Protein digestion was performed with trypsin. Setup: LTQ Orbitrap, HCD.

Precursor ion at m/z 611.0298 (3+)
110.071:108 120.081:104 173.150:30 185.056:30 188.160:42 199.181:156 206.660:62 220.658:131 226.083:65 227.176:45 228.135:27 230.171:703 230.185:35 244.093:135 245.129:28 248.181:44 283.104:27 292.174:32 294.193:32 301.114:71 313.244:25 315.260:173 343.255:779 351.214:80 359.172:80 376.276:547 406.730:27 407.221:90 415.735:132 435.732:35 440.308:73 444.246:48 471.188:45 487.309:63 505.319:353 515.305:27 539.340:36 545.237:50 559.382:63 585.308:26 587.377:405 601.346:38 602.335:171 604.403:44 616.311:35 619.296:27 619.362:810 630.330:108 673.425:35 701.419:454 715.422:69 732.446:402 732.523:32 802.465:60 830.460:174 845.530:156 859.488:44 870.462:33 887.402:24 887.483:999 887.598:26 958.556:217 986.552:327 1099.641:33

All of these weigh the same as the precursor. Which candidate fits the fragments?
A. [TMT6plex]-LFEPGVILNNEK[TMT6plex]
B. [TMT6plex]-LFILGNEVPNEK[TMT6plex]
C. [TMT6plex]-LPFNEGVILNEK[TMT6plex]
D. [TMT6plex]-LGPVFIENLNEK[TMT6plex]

Option: C; peptide: [TMT6plex]-LPFNEGVILNEK[TMT6plex]. Compare the matched b and y ions: 4 for A, 4 for B, 13 for C and 6 for D.

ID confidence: 99%
Peaks accounted for:
376.276 → y1 +K[TMT6plex]
505.319 → y2 +E
619.362 → y3 +N
732.446 → y4 +L
845.530 → y5 +I
343.255 → b1 +[TMT6plex]-L
440.308 → b2 +P
587.377 → b3 +F
701.419 → b4 +N
830.460 → b5 +E
887.483 → b6 +G
986.552 → b7 +V
1099.641 → b8 +I
487.309 → y2-H2O
601.346 → y3-H2O
602.335 → y3-NH3
715.422 → y4-NH3
870.462 → b6-NH3
315.260 → a1
559.382 → a3
673.425 → a4
802.465 → a5
859.488 → a6
958.556 → a7
199.181 → int. IL-CO
226.083 → int. NE-H2O
227.176 → int. IL
228.135 → int. LN
244.093 → int. NE
245.129 → int. PF
283.104 → int. NEG-H2O
301.114 → int. NEG
359.172 → int. PFN
545.237 → int. PFNEG
120.081 → imm. F
230.171 → intact tag